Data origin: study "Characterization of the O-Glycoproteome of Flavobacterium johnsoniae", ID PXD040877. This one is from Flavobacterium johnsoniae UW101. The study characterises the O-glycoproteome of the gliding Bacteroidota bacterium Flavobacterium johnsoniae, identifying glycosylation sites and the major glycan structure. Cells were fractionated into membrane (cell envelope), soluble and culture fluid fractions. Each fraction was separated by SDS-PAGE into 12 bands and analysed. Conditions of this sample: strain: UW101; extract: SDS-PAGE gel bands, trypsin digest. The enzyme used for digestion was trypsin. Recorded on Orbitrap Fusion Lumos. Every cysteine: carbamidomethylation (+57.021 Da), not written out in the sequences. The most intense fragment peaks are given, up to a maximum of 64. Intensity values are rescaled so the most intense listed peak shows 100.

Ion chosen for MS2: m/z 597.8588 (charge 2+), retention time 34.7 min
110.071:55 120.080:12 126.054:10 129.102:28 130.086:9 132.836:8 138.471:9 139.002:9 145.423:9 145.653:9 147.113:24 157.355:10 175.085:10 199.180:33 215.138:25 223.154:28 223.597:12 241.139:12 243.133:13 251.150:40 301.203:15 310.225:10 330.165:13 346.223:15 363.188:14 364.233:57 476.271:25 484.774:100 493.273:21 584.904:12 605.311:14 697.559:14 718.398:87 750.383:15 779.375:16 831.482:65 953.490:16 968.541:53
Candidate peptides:
1. LIHIIELSEK (99%)
Modifications: none; Error: +0.9 ppm; Bond coverage: 7 of 9; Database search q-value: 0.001; Neutral mass: 1193.703 Da; Order not fixed by the main ion series: S8-E9
Annotated peaks:
110.071 55 Imm-H
120.080 12 ?
126.054 10 ?
129.102 28 y1-18
130.086 9 y1-17
132.836 8 ?
138.471 9 ?
139.002 9 ?
145.423 9 ?
145.653 9 ?
147.113 24 y1
157.355 10 ?
175.085 10 ?
199.180 33 a2
215.138 25 int IE-28
223.154 28 int IH-28
223.597 12 ?
241.139 12 ?
243.133 13 int IE
251.150 40 int IH
301.203 15 ?
310.225 10 ?
330.165 13 int ELS
346.223 15 b3-18
363.188 14 y3
364.233 57 b3
476.271 25 y4
484.774 100 y8(2+)
493.273 21 int HIIE
584.904 12 ?
605.311 14 y5
697.559 14 ?
718.398 87 y6
750.383 15 ?
779.375 16 ?
831.482 65 y7
953.490 16 ?
968.541 53 y8